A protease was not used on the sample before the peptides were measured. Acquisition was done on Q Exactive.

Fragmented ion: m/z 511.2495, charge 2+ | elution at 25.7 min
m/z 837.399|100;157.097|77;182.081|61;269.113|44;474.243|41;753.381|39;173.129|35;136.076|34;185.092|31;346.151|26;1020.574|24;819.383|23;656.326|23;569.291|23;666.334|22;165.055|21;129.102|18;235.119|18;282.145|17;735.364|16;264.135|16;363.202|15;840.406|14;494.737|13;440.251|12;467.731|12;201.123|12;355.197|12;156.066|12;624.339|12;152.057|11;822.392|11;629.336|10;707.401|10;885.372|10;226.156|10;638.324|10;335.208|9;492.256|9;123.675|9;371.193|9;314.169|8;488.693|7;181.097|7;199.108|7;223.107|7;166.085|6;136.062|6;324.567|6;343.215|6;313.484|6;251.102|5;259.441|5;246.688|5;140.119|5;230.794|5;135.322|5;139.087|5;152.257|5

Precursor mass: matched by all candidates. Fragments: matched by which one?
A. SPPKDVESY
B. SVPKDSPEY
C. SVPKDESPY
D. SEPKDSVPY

A

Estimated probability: 0.99
Ions assigned: {"837.399": "y7", "157.097": "a2", "182.081": "y1", "269.113": "y2", "753.381": "b7", "136.076": "Imm-Y", "185.092": "b2", "819.383": "y7-H2O", "656.326": "int PKDVES", "569.291": "int PKDVE", "282.145": "b3", "735.364": "b7-H2O", "264.135": "b3-H2O", "840.406": "b8", "440.251": "int PKDV", "467.731": "y8²⁺", "624.339": "b6", "822.392": "b8-H2O", "226.156": "int PK", "251.102": "y2-H2O"}